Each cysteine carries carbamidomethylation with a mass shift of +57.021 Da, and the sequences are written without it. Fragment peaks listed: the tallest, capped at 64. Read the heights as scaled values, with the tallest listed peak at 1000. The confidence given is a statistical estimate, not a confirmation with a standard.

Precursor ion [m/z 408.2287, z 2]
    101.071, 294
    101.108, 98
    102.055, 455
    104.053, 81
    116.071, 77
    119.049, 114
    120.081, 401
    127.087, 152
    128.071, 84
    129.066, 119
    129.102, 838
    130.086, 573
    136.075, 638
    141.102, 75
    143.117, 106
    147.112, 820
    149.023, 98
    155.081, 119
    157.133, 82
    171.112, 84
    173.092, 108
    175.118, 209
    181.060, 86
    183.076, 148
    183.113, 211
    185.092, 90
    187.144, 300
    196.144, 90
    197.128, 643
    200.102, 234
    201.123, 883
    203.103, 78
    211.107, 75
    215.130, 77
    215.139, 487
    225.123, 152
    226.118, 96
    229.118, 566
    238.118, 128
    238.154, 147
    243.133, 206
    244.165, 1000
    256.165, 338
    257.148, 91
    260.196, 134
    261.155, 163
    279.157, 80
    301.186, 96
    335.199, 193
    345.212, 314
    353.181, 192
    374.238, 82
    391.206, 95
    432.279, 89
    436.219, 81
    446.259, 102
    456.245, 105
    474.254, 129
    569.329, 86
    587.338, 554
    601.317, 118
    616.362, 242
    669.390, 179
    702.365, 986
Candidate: IDIETPK
Probability correct: 0.99
Chemical formula: C36H62N8O13
Calculated monoisotopic mass: 814.4436 Da
Cleavages seen: 6 of 6
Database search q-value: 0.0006
Protein: Vitellogenin domain-containing protein (Bm14109, A0A4E9FEZ1)
Protein positions: 1253-1259
Measured neutral mass: 814.443 Da
Annotated peaks: 101.108 imm(K) | 102.055 imm(E) | 129.102 y1-H2O | 130.086 y1-NH3 | 147.112 y1 | 201.123 a2 | 211.107 b2-H2O | 229.118 b2 | 244.165 y2 | 345.212 y3 | 456.245 y4-H2O | 474.254 y4 | 569.329 y5-H2O | 587.338 y5 | 702.365 y6

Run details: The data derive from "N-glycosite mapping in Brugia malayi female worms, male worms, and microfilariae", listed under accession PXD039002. The sample under study is from Brugia malayi. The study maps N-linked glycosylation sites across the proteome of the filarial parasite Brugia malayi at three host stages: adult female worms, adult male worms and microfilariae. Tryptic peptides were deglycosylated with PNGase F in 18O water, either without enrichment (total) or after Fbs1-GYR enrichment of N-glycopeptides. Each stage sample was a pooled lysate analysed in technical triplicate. Digestion was done with trypsin. Spectrometer: Q Exactive.